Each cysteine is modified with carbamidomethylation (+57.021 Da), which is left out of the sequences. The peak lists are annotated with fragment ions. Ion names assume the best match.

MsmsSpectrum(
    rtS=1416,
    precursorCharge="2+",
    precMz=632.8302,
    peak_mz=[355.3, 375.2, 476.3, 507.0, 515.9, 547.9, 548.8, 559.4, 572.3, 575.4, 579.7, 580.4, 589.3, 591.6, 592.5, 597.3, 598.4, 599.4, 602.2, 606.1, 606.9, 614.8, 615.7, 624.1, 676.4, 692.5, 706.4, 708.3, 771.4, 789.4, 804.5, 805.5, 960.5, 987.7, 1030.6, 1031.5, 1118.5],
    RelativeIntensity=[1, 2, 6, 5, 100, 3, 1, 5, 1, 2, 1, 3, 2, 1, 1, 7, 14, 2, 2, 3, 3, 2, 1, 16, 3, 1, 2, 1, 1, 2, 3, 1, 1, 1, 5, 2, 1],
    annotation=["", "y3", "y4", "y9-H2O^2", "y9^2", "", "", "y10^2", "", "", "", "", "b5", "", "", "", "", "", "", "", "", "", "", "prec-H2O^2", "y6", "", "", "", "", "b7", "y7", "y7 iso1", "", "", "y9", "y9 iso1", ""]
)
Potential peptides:
1. FSPEQTVTTVR: 0.99
Modified residues: none
Theoretical neutral mass: 1263.6459 Da
Intensity explained: 72%
Backbone bonds with an ion: 6 of 10
From protein: DNA ligase (ligA, A0ABT5UTA0)
Species: Eubacterium limosum
Measured neutral mass: 1263.646 Da

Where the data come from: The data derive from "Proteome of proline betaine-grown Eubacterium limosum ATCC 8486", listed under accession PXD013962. Source organism: Eubacterium limosum. Recorded for this sample: strain: ATCC 8486; material: cells; medium: defined medium with 50 mM proline betaine; treatment: growth substrate proline betaine. Cleaved with trypsin. Analysis was carried out on Orbitrap Fusion. Fragment m/z values are accurate only to about 0.5.